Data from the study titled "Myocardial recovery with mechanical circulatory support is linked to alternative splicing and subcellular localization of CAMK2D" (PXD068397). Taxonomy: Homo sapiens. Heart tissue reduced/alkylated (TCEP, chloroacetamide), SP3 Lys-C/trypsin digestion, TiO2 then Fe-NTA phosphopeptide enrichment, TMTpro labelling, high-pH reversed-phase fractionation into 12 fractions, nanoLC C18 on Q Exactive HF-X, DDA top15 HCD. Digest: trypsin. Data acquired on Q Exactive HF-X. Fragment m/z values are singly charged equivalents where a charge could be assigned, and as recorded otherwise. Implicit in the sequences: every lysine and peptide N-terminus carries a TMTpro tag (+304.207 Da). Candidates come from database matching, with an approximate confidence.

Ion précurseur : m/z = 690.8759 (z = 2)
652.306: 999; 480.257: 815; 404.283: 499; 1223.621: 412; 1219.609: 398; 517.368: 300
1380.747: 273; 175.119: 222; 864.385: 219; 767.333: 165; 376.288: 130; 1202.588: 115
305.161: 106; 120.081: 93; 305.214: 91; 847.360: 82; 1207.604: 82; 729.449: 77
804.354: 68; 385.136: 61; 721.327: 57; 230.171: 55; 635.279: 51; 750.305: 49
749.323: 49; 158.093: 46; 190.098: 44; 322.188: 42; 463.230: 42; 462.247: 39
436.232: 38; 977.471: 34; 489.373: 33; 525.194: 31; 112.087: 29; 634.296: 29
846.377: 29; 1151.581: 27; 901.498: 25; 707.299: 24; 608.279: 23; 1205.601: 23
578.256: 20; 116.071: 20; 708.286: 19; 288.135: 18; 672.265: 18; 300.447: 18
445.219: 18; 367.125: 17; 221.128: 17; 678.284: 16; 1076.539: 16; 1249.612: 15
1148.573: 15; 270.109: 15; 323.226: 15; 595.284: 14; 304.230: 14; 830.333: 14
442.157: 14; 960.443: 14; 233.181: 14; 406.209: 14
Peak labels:
- y1, 175.119
- y2, 322.188
- y4, 480.257
- y5, 595.284
- y6, 652.306
- y7, 767.333
- y8, 864.385
- y9, 977.471
- b1, 404.283
- b2, 517.368
- b4, 729.449
- b6, 901.498
- y1-NH3, 158.093
- y2-NH3, 305.161
- y3-NH3, 406.209
- y4-H2O, 462.247
- y4-NH3, 463.230
- y5-NH3, 578.256
- y6-H2O, 634.296
- y6-NH3, 635.279
- y7-H2O, 749.323
- y7-NH3, 750.305
- y8-H2O, 846.377
- y8-NH3, 847.360
- y9-NH3, 960.443
- a1, 376.288
- a2, 489.373
- prec, 1380.747
- internal PN[+0.9840]G, 270.109
- internal PN[+0.9840]GD, 385.136
- internal PN[+0.9840]GDG, 442.157
- immonium R-NH3, 112.087
- immonium F, 120.081
- intact tag, 305.214
Match: VIPN[+0.9840]GDGTFR
Confidence in the match: secure, 99%
Mods: deamidation on N4
Chemical formula: C55[13C]7H98N14[15N]2O19
Error: +0.2 ppm
Cleavages seen: 8 of 9
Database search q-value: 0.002
From protein: Filamin-C (FLNC, Q14315)
Organism: Homo sapiens
Observed mass: 1379.737 Da
Stretches of unproven order: G7-T8